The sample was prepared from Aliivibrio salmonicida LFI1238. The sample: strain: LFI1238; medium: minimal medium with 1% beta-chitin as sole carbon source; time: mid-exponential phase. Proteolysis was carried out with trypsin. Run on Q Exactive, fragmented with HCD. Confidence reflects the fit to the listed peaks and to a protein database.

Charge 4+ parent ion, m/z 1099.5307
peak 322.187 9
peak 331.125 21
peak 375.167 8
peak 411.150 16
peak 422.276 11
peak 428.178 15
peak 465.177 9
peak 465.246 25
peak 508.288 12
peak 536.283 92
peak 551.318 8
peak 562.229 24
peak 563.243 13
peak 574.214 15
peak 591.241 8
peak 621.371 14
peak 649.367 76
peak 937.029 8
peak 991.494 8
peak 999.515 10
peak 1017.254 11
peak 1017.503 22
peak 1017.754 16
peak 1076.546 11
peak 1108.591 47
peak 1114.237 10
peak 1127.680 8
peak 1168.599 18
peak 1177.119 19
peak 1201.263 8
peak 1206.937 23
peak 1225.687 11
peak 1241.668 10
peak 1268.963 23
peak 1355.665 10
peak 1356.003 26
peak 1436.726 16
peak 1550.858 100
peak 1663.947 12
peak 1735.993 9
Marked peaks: [(422.276, "y3"), (551.318, "y4"), (999.515, "y8"), (1225.687, "y10"), (1108.591, "y20(2+)"), (1177.119, "y21(2+)"), (1076.546, "y28(3+)"), (1114.237, "y29(3+)"), (1168.599, "y30(3+)"), (1206.937, "y31(3+)"), (1268.963, "y32(3+)"), (1355.665, "y34(3+)"), (331.125, "b3"), (428.178, "b4"), (591.241, "b5"), (411.150, "b4-NH3"), (574.214, "b5-NH3"), (563.243, "a5"), (375.167, "int NPY"), (465.177, "int YWD"), (562.229, "int PYWD"), (1356.003, "y34(3+) iso1")]
ID: TDNPYWDYLDQIC[Carbamidomethyl]TEKHPGSRPPNVADIIAFTEEFKK [90%]
Intensity explained: 44%
Cleavages seen: 13 of 36
Protein match: Exported protein (VSAL_II0968, B6ESN1)
Protein positions: 34-70
Precursor neutral mass: 4394.094 Da
Apparently also in the isolation window: DLVHAIPYYGIQQGLLTVAK, 2+, precursor 1100.11. Ions: b4 465.246, b5 536.283, b6 649.367, y11 1127.680, y14 1550.858, y15 1663.947